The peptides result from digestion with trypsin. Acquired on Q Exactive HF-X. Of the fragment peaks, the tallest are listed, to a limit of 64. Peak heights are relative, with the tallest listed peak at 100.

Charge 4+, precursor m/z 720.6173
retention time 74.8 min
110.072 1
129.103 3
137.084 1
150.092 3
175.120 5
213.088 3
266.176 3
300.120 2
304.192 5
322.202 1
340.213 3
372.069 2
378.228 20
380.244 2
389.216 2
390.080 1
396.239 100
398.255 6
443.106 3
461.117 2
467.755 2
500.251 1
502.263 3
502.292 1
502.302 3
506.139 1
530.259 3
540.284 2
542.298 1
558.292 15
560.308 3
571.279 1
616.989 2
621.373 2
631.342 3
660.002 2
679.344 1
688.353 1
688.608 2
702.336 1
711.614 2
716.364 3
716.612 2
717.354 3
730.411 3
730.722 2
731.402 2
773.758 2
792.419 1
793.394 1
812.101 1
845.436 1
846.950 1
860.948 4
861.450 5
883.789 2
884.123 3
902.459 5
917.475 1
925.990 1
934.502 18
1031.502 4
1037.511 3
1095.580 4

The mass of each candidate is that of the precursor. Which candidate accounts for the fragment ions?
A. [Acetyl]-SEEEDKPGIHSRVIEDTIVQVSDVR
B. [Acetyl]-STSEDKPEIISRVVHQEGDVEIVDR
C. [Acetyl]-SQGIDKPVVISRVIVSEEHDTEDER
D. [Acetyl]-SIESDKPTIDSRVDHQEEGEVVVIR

B = [Acetyl]-STSEDKPEIISRVVHQEGDVEIVDR.

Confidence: 99%
Labelled peaks: 110.072 immonium H, 175.120 y1, 213.088 b2-H2O, 300.120 b3-H2O, 389.216 y3, 502.302 y4, 571.279 y10-H2O²⁺, 616.989 b16³⁺, 631.342 y5, 660.002 b17³⁺, 688.353 y24⁴⁺, 688.608 y24⁴⁺ 13C, 716.364 p-NH3⁴⁺, 716.612 p-NH3⁴⁺ 13C, 717.354 b19³⁺, 730.411 y6, 730.722 y19³⁺, 792.419 b14²⁺, 793.394 b21³⁺, 845.436 y7, 860.948 b15²⁺, 861.450 b15²⁺ 13C, 883.789 y23³⁺, 884.123 y23³⁺ 13C, 902.459 y8, 917.475 y24³⁺, 925.990 y16²⁺, 1031.502 y9, 1095.580 y19²⁺